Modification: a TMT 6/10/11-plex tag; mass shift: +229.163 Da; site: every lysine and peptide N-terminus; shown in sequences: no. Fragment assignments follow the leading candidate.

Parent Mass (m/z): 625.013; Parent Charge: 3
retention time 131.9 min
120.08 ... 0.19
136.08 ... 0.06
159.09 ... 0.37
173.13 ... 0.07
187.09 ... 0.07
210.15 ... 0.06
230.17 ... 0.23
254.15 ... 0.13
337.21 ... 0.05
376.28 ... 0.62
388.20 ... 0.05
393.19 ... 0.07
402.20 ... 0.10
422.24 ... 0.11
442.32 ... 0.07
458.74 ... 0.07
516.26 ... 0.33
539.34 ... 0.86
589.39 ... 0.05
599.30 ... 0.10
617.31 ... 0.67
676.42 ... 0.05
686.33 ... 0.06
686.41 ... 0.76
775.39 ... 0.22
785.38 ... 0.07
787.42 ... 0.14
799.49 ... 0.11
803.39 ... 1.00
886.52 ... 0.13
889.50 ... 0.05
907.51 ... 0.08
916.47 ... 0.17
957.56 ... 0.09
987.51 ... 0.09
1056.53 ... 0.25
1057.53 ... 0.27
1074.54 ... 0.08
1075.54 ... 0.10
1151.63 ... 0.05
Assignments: 376.28: y1; 539.34: y2; 686.41: y3; 799.49: y4; 886.52: y5; 957.56: y6; 516.26: b3; 617.31: b4; 803.39: b5; 916.47: b6; 987.51: b7; 1074.54: b8; 599.30: b4-H2O; 785.38: b5-H2O; 1056.53: b8-H2O; 775.39: a5; 120.08: imm F; 136.08: imm Y; 159.09: imm W; 230.17: whole tag; 1057.53: b8-H2O isotope; 1075.54: b8 isotope
First choice: NGDTWLASLFYK
Probability: 99%
PTMs: only the fixed ones
Elemental formula: C83[13C]8H135N17[15N]2O23
Intensity explained: 84%
Cleavages seen: 9 of 11
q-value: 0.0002
Taxon: Drosophila melanogaster
Precursor neutral mass: 1872.017 Da
Order not shown by the fragments: N1-D3

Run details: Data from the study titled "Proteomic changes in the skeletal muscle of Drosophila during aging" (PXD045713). This one is from Drosophila melanogaster. Sample conditions: run type: fraction series; strain: w1118; material: thorax (skeletal muscle), male; mixed conditions: age 1 week and 8 weeks; fraction: 14. Peptides were generated by digestion with trypsin. The mass spectrometer used was Orbitrap Fusion, with HCD as the fragmentation method.